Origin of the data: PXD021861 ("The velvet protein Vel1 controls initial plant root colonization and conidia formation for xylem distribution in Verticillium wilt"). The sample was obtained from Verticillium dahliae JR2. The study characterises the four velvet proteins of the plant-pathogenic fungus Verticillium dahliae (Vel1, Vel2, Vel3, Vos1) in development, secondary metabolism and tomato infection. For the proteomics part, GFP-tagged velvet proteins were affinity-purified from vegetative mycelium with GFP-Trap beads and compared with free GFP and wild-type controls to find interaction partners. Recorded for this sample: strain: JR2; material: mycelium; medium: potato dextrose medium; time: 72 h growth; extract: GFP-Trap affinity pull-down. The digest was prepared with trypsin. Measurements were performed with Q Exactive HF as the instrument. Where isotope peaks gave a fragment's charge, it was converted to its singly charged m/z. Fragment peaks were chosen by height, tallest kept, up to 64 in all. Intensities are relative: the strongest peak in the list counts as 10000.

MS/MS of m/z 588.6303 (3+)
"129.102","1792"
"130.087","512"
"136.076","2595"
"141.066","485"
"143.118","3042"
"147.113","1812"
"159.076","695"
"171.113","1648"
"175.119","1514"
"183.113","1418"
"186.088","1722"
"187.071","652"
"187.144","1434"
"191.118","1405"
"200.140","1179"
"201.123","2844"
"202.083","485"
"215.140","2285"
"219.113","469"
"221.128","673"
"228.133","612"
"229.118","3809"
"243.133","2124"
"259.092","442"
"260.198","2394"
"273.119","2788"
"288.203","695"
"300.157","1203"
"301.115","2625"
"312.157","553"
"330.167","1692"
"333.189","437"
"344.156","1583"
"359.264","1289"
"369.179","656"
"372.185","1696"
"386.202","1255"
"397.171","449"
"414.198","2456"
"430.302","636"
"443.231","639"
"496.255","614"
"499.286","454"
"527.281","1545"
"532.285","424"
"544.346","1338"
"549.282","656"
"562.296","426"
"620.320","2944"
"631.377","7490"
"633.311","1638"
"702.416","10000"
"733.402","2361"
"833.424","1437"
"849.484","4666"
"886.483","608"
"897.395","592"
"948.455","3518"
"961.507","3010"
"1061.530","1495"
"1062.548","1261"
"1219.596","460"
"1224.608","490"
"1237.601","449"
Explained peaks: 129.102 -> y1-H2O, 130.087 -> y1-NH3, 141.066 -> GT-H2O internal, 143.118 -> AV-CO internal, 147.113 -> y1, 159.076 -> GT internal, 171.113 -> AV internal, 186.088 -> AN internal, 187.071 -> DA internal, 191.118 -> FA-CO internal, 200.140 -> NI-CO internal, 201.123 -> a2, 202.083 -> SN internal, 219.113 -> FA internal, 228.133 -> NI internal, 229.118 -> b2, 260.198 -> y2, 273.119 -> ASN internal, 300.157 -> b3, 301.115 -> DAN internal, 344.156 -> ASNA internal, 359.264 -> y3, 372.185 -> SNAV internal, 386.202 -> a4, 397.171 -> b4-NH3, 414.198 -> b4, 430.302 -> y4, 499.286 -> a5, 527.281 -> b5, 544.346 -> y5, 631.377 -> y6, 702.416 -> y7, 849.484 -> y8, 897.395 -> b9-H2O, 1219.596 -> y12-H2O, 1237.601 -> y12
Likeliest peptide: IDANIDDGTFASNAVLK (very strong, 99%)
Molecular formula: C76H122N20O28 | Error: -2.6 ppm | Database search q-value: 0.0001 | From protein: 2,3-bisphosphoglycerate-independent phosphoglycerate mutase (BJF96_g4189, A0A2J8C680) | Location: 89-105 | Precursor neutral mass: 1762.869 Da